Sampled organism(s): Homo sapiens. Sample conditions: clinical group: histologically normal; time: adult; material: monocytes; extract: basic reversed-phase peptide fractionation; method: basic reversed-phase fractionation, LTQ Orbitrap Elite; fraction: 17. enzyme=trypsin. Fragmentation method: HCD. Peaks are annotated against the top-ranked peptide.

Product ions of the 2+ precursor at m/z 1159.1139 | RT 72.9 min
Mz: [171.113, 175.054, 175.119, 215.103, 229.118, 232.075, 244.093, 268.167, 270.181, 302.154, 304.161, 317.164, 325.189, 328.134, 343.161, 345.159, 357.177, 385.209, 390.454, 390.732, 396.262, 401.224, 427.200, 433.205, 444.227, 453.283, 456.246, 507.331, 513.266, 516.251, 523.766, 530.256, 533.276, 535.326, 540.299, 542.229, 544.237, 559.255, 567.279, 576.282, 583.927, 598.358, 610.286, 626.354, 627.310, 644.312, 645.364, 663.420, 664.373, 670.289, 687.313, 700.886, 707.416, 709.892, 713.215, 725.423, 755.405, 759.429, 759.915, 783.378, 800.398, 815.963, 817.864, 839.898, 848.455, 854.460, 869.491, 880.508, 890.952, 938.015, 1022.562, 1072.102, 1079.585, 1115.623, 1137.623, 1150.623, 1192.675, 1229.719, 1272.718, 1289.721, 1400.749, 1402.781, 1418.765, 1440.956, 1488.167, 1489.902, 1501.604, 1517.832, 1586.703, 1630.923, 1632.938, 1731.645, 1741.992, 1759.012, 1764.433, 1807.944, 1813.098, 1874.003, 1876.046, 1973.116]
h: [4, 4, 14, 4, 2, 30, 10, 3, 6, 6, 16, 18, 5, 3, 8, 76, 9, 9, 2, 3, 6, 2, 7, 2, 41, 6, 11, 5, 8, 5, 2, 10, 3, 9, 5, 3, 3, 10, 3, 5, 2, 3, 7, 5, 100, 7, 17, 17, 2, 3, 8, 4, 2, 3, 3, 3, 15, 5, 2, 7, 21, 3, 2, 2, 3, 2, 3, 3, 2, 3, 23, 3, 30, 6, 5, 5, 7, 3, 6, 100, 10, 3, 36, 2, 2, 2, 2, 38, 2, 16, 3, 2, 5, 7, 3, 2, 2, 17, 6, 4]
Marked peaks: [(171.113, "int(GL)"), (175.054, "b(1)"), (175.119, "y(1)"), (215.103, "int(VD)"), (229.118, "int(VE)"), (232.075, "b(2)"), (244.093, "int(DQ)"), (268.167, "int(PLG)"), (270.181, "int(GLV)"), (304.161, "y(2)"), (317.164, "a(3)"), (325.189, "int(LGPG)"), (343.161, "int(VDQ)"), (345.159, "b(3)"), (357.177, "int(DQL)"), (385.209, "int(GLVD)"), (396.262, "int(PGLK)"), (433.205, "y(3)"), (444.227, "b(4)"), (456.246, "int(LVDQ)"), (530.256, "y(4)"), (535.326, "int(PLGPGL)"), (540.299, "y(10)^2+"), (559.255, "b(5)"), (610.286, "y(5)-NH3"), (627.310, "y(5)"), (645.364, "y(12)^2+"), (670.289, "b(6)-NH3"), (687.313, "b(6)"), (700.886, "y(13)-H2O^2+"), (709.892, "y(13)^2+"), (755.405, "y(6)"), (783.378, "b(7)-NH3"), (800.398, "b(7)"), (815.963, "y(15)^2+"), (1022.562, "y(9)"), (1072.102, "y(20)^2+"), (1079.585, "y(10)"), (1192.675, "y(11)"), (1289.721, "y(12)"), (1400.749, "y(13)-H2O"), (1418.765, "y(13)"), (1517.832, "y(14)"), (1630.923, "y(15)"), (1874.003, "y(17)")]
Shortlist:
1. (carb)-MGLVDQLVEPLGPGLKPPEER (99%)
PTMs: carbamylation on the N-terminus | Molecular formula: C102H169N27O32S | Calculated monoisotopic mass: 2316.2148 Da | Mass error: -0.7 ppm | Observed mass: 2316.213 Da